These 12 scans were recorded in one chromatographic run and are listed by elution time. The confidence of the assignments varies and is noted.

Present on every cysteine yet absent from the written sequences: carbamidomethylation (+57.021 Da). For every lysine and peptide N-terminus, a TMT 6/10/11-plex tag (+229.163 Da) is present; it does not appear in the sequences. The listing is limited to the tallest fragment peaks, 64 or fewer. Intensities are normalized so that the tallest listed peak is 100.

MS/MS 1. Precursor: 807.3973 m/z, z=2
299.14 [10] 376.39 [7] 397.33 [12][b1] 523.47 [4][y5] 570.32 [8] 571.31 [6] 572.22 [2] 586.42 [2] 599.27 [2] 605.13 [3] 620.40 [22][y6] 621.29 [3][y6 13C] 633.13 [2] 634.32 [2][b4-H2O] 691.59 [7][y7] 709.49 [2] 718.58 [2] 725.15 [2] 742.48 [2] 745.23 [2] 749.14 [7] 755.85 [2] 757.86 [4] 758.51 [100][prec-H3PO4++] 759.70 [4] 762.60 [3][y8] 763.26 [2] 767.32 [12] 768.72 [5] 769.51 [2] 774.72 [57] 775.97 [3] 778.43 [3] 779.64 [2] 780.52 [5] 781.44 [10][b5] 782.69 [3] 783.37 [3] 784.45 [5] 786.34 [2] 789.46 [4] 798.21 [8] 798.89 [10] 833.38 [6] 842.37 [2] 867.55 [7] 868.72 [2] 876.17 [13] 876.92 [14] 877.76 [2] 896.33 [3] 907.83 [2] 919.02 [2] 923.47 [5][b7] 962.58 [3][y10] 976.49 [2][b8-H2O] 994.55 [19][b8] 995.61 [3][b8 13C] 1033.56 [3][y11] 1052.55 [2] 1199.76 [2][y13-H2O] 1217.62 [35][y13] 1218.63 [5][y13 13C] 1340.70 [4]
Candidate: S(ph)PSAEAAAPPPGPR (very high, 99%)
Theoretical neutral mass: 1612.7813 Da | Source protein: G protein-regulated inducer of neurite outgrowth 1 (Gprin1, Q3UNH4) | Protein's organism: Mus musculus

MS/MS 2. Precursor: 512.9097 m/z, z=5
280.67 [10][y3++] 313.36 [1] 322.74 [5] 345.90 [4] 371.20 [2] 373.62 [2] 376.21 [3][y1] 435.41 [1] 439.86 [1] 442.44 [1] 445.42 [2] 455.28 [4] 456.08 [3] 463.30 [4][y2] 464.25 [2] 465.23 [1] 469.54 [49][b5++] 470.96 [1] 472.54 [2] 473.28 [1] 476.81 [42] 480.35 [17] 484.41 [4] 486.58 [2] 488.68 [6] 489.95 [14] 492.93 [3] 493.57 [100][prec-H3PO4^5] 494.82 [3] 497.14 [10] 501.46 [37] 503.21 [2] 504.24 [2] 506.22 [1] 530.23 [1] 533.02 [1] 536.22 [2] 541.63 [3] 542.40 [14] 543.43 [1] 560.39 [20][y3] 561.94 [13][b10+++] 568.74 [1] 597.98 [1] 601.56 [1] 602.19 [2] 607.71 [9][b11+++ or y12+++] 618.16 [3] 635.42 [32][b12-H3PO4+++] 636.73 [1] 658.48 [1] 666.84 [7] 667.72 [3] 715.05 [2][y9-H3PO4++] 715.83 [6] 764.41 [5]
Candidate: KGPPVPPPPKHT(ph)PSK (very high, 98%)
Theoretical neutral mass: 2559.5114 Da | Source protein: Myc box-dependent-interacting protein 1 (Bin1, O08539) | Protein's organism: Mus musculus

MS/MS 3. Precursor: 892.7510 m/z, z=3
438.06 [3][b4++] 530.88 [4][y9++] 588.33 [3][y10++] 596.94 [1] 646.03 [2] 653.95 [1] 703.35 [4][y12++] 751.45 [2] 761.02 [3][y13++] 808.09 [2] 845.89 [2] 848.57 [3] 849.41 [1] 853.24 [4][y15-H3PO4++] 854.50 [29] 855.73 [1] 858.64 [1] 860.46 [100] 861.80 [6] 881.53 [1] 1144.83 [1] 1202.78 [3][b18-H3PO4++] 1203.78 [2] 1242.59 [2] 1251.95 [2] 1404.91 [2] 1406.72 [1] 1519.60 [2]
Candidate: TAKDS(ph)DDDDDVTVTVDRDR (low, 55%) / T(ph)AKDSDDDDDVTVTVDRDR (low, 45%)
The site of the modification is ambiguous.
Source protein: Syntaxin-1A (Stx1a, O35526) | Protein's organism: Mus musculus

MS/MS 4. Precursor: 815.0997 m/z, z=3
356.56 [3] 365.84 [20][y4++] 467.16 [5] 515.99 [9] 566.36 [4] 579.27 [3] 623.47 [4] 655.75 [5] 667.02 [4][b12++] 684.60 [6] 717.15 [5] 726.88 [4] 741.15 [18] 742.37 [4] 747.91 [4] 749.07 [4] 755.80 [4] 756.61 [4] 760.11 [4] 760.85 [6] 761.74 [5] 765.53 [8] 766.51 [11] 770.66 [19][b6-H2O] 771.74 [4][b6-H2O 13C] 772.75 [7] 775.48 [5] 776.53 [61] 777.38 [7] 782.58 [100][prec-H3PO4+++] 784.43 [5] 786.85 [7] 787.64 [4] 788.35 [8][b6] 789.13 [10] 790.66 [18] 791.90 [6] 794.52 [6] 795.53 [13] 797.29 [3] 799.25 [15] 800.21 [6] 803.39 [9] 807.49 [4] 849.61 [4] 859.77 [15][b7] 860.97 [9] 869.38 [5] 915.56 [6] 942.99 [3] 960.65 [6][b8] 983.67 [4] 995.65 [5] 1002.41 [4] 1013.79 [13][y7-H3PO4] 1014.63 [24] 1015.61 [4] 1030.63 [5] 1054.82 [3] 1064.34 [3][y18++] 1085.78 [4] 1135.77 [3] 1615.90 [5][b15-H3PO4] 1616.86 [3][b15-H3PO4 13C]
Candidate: SPTSSVATPSSTIST(ph)PTKR (moderate, 65%) / SPTSSVATPSSTIS(ph)TPTKR (very low, 15%) / SPTSSVATPSSTISTPT(ph)KR (very low, 10%)
The site of the modification is ambiguous.
Source protein: Connector enhancer of kinase suppressor of ras 2 (Cnksr2, Q80YA9) | Protein's organism: Mus musculus

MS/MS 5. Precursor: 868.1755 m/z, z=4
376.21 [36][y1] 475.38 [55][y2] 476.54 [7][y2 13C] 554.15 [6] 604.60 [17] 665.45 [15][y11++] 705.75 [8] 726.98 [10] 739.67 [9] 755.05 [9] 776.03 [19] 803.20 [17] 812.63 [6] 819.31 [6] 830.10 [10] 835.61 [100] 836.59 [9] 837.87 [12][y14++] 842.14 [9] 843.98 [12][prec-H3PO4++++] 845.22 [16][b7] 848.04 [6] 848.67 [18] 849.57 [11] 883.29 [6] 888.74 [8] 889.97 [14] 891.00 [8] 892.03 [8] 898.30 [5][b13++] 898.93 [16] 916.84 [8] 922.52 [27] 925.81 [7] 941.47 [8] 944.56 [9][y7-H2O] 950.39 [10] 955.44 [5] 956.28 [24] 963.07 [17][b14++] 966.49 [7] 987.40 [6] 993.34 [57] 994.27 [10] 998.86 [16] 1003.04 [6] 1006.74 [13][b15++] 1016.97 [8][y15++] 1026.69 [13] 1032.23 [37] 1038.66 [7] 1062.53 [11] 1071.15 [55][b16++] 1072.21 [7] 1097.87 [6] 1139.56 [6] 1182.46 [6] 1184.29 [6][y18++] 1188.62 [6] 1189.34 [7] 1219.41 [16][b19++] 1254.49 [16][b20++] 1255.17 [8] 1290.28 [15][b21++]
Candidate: AEGAGTEEEGT(ph)PKESEPQAAADATEVK (moderate, 75%) / AEGAGT(ph)EEEGTPKESEPQAAADATEVK (very low, 20%)
The site of the modification is ambiguous.
Source protein: Brain acid soluble protein 1 (Basp1, Q91XV3) | Protein's organism: Mus musculus

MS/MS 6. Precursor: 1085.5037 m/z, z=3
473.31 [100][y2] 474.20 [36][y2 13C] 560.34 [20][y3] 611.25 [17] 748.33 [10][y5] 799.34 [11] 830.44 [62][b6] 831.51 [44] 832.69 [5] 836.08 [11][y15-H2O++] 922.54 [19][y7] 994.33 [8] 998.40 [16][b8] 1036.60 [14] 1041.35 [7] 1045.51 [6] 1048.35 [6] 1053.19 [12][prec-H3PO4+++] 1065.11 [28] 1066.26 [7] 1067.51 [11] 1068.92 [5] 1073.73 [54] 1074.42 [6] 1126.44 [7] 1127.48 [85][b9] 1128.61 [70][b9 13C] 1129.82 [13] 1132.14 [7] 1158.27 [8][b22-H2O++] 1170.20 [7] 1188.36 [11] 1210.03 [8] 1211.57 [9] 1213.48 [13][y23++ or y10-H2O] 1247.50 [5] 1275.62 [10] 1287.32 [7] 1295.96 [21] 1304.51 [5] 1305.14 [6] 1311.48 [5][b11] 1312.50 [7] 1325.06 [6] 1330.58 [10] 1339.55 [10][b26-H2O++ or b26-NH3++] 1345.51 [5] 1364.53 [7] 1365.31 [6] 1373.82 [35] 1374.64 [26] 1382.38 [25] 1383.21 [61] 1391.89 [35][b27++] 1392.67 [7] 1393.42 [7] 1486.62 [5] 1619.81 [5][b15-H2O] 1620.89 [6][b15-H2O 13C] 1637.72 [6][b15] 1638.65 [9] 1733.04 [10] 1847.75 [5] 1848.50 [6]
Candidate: EAAEAEPAEPSSPAAEAEGAS(ph)ASSTSSPK (low, 40%) / EAAEAEPAEPSS(ph)PAAEAEGASASSTSSPK (very low, 30%) / EAAEAEPAEPSSPAAEAEGASASS(ph)TSSPK (very low, 5%) / another sequence or form (very low, 25%)
The site of the modification is ambiguous.

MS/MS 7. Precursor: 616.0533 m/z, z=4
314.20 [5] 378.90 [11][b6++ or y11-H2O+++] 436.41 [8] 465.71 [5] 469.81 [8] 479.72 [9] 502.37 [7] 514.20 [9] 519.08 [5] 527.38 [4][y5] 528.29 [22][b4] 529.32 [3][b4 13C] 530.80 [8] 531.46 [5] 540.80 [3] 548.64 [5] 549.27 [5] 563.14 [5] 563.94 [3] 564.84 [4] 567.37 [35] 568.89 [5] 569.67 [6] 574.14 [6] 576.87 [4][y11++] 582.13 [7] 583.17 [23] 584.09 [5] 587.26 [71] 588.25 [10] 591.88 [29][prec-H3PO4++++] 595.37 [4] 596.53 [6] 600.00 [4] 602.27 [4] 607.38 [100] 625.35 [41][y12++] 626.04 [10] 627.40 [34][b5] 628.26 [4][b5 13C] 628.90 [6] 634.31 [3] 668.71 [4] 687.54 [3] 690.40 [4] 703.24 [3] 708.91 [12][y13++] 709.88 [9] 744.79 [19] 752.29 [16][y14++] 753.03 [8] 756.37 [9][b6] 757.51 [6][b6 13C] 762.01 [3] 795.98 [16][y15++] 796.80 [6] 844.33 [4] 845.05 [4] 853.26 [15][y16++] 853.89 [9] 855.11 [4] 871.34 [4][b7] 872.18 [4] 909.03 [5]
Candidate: LGGAVEDSSS(ph)PPSTLNLSGAHR (low, 50%) / LGGAVEDSS(ph)SPPSTLNLSGAHR (low, 40%)
The site of the modification is ambiguous.
Source protein: Caytaxin (Atcay, Q8BHE3) | Protein's organism: Mus musculus

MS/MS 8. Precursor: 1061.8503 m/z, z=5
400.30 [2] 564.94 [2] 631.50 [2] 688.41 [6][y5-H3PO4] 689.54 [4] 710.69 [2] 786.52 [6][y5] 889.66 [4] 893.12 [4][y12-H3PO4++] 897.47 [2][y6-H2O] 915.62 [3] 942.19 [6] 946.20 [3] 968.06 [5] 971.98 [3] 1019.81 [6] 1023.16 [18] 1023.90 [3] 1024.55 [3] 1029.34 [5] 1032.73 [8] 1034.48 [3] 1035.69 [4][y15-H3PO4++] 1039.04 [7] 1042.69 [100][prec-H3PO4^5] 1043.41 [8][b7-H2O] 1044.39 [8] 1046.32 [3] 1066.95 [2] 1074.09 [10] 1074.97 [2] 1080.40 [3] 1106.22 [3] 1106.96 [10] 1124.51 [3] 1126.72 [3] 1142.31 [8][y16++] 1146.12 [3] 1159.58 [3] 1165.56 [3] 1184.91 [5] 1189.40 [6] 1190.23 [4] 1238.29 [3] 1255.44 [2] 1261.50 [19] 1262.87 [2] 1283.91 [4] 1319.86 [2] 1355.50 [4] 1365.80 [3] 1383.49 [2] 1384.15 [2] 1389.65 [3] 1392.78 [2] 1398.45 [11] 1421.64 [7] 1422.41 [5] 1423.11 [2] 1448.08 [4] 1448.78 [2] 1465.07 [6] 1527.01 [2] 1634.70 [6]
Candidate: EEEEEGEKEEEEEGQEEEEEEDEGVKS(ph)DQAEEGGS(ph)EK (high, 90%)
Theoretical neutral mass: 5304.2222 Da | Source protein: Neurofilament medium polypeptide (Nefm, P08553) | Protein's organism: Mus musculus

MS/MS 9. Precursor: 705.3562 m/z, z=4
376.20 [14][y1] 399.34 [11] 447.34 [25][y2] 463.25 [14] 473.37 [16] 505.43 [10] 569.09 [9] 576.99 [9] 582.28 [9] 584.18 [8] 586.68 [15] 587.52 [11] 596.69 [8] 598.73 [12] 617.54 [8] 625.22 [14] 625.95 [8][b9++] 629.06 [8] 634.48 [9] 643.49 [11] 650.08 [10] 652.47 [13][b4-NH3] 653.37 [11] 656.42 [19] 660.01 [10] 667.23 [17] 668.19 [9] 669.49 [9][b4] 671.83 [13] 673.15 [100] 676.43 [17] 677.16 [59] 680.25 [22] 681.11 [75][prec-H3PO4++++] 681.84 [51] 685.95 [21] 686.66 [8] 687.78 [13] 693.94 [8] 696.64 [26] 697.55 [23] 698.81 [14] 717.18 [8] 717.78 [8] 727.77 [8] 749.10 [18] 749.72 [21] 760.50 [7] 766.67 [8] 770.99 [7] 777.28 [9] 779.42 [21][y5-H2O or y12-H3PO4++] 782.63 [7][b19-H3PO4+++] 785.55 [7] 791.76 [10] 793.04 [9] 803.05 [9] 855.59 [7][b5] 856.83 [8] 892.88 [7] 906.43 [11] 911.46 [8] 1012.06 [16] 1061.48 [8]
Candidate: NVIIWGNHSS(ph)TQYPDVNHAK (low, 55%) / NVIIWGNHSST(ph)QYPDVNHAK (very low, 25%) / NVIIWGNHS(ph)STQYPDVNHAK (very low, 15%)
The site of the modification is ambiguous.
Source protein: Malate dehydrogenase, cytoplasmic (Mdh1, P14152) | Protein's organism: Mus musculus

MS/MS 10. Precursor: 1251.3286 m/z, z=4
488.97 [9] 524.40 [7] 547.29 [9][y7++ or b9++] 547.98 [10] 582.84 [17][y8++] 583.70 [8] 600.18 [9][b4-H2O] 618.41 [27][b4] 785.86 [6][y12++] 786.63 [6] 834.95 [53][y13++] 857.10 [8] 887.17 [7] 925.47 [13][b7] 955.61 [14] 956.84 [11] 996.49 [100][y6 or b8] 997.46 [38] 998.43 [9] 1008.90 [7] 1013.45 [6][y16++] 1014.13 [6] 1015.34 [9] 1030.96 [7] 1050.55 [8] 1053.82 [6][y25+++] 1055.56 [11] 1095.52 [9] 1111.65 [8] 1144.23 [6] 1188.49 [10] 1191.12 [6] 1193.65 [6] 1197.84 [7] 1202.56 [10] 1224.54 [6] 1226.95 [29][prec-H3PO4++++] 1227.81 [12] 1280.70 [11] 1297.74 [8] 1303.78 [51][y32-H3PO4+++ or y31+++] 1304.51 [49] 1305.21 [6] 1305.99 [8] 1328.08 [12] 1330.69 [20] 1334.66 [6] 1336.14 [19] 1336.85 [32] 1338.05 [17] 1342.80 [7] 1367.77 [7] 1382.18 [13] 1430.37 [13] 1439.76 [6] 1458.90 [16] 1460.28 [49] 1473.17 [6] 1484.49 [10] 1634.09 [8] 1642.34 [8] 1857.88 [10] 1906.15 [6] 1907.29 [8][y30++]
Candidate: TASEPPLAPPVS(ph)EEEDEEEEEEEDDNEPPPVIAPRPEHTK (moderate, 75%) / TASEPPLAPPVSEEEDEEEEEEEDDNEPPPVIAPRPEHT(ph)K (very low, 10%)
The site of the modification is ambiguous.
Source protein: Serine/threonine-protein kinase PAK 3 (Pak3, Q61036) | Protein's organism: Mus musculus

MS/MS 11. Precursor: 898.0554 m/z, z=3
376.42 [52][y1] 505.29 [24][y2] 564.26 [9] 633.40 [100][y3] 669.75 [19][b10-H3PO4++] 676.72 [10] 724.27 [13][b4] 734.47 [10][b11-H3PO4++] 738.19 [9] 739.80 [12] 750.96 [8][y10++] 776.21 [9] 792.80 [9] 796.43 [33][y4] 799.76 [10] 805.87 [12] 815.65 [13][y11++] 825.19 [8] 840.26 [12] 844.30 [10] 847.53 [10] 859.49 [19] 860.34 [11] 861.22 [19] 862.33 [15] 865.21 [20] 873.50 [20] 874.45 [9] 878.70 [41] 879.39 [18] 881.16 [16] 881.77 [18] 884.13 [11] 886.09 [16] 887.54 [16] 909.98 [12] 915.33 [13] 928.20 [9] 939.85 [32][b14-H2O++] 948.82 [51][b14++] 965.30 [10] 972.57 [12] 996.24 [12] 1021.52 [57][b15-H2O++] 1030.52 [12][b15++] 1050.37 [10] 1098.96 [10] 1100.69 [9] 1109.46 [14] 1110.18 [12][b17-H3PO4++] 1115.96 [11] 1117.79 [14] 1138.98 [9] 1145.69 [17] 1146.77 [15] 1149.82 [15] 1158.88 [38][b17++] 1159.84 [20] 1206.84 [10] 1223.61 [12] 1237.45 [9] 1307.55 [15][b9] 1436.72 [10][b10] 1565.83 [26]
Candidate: LTS(ph)IGS(ph)DEDEETETYQEK (very low, 35%) / LT(ph)S(ph)IGSDEDEETETYQEK (very low, 30%) / LT(ph)SIGS(ph)DEDEETETYQEK (very low, 25%)
The site of the modification is ambiguous.

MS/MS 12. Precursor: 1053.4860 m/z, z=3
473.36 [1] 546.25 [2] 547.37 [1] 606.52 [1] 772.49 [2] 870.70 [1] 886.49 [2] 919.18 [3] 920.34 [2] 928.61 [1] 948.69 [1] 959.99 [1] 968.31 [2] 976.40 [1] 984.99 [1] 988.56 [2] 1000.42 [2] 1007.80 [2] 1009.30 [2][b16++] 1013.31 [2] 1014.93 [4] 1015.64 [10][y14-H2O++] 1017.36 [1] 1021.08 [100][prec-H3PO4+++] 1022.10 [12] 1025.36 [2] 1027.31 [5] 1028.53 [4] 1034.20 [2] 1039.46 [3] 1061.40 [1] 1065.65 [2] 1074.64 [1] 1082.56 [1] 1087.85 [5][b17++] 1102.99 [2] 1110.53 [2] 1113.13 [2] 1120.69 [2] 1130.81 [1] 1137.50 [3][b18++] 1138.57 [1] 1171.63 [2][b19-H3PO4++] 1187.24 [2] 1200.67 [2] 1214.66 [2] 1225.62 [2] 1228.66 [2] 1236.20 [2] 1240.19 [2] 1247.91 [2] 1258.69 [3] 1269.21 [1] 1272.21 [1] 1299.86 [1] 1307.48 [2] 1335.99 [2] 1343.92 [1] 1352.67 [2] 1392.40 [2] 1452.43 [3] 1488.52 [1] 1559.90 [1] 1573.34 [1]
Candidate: GSGDTSNFDDYEEEEIRVS(ph)ITEK (high, 90%) / GSGDTSNFDDYEEEEIRVSIT(ph)EK (very low, 5%)
The site of the modification is ambiguous.
Theoretical neutral mass: 3157.4382 Da | Source protein: cAMP-dependent protein kinase catalytic subunit beta (Prkacb, P68181) | Protein's organism: Mus musculus

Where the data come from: The sample derives from Mus musculus. The study asks how striatal RasGRP1 contributes to L-DOPA-induced dyskinesia in a 6-hydroxydopamine lesioned mouse model of Parkinson disease. Striatum from wild type and RasGRP1 knockout mice treated with L-DOPA was analysed by TMT-labelled phosphoproteomics, with both genotypes multiplexed in each plex. Experimental condition: material: striatum; treatment: L-DOPA; extract: phosphopeptide enrichment (Fe-NTA). Digestion was done with trypsin. Instrument and fragmentation method: Orbitrap Fusion, CID. Fragment m/z values are accurate only to about 0.5.